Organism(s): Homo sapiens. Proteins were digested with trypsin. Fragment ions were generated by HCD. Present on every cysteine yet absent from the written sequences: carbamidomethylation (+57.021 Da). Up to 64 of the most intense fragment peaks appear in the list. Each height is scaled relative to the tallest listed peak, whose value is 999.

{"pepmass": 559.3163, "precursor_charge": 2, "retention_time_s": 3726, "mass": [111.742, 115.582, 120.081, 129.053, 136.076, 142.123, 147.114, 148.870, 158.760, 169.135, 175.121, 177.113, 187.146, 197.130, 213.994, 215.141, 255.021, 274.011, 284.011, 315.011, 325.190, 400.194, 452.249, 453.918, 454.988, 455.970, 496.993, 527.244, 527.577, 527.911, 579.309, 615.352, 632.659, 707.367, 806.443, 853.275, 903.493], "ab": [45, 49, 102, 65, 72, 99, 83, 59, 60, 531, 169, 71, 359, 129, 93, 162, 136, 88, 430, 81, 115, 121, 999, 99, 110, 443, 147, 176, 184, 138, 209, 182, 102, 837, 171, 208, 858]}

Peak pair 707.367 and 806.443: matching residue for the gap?
The peaks are 99.076 apart, matching valine (V) with residue mass 99.068.

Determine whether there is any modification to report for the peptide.
Modifications to report: none.

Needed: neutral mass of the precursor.
Applying (m/z − 1.00728) × 2 yields 1116.618 Da.

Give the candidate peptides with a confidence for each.
LTPVQWFAR
Match probability: 99%
Also possible: none found

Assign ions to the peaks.
m/z 120.081: immonium F
m/z 175.121: y1
m/z 187.146: a2
m/z 197.130: b2-18
m/z 215.141: b2
m/z 325.190: int PVQ
m/z 452.249: y7(2+)
m/z 579.309: y4
m/z 707.367: y5
m/z 806.443: y6
m/z 903.493: y7

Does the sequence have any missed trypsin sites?
Missed cleavages: none.